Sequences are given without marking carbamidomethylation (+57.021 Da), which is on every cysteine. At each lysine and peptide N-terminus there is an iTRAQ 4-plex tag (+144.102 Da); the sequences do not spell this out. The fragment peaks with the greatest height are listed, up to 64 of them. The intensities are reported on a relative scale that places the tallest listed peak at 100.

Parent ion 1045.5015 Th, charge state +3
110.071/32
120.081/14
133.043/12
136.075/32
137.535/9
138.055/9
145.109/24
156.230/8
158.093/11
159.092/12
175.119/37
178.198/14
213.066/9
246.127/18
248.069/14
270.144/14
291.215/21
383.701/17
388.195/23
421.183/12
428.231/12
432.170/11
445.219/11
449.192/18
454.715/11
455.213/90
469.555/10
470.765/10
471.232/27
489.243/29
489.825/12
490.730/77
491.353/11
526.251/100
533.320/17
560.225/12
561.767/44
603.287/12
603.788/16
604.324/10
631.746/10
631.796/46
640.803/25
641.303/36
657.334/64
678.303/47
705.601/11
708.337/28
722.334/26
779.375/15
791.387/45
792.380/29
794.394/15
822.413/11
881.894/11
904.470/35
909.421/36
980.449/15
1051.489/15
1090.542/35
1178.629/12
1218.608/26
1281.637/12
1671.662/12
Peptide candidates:
1. N(deam)GATPAHDAAATGYLSCLQWLLTQGGCR, high
Mods: deamidation on N1
Precursor error: -0.1 ppm
Explained intensity: 76%
Protein's organism: Mus musculus
Precursor neutral mass: 3133.483 Da
Order not shown by the fragments: N1-A3, P5-A6, T12-G13, L15-L18, T23-Q24, G25-C27
Peak labels: [(175.119, "y1+"), (449.192, "y4+"), (678.303, "y6+"), (791.387, "y7+"), (904.470, "y8+"), (1090.542, "y9+"), (1218.608, "y10+"), (388.195, "b3+"), (489.243, "b4+"), (657.334, "b6+"), (794.394, "b7+"), (909.421, "b8+"), (455.213, "b8++"), (980.449, "b9+"), (490.730, "b9++"), (1051.489, "b10+"), (526.251, "b10++"), (561.767, "b11++"), (640.803, "b13++"), (722.334, "b14++"), (158.093, "y1-NH3+"), (432.170, "y4-NH3+"), (560.225, "y5-NH3+"), (471.232, "b4-H2O+"), (603.287, "b12-H2O++"), (603.788, "b12-NH3++"), (631.796, "b13-H2O++"), (248.069, "internal SC"), (270.144, "internal ATP"), (421.183, "internal PAHD"), (428.231, "internal LQW"), (110.071, "Imm-H"), (133.043, "Imm-C(cam)"), (136.075, "Imm-Y"), (159.092, "Imm-W"), (145.109, "tag ion"), (641.303, "b13++ M+1")]

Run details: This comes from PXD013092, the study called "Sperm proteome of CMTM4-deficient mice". The sample was obtained from Mus musculus. Experimental condition: material: sperm; itraq mix: Cmtm4 knockout and wild type. Protease: trypsin. Instrument of acquisition: Q Exactive.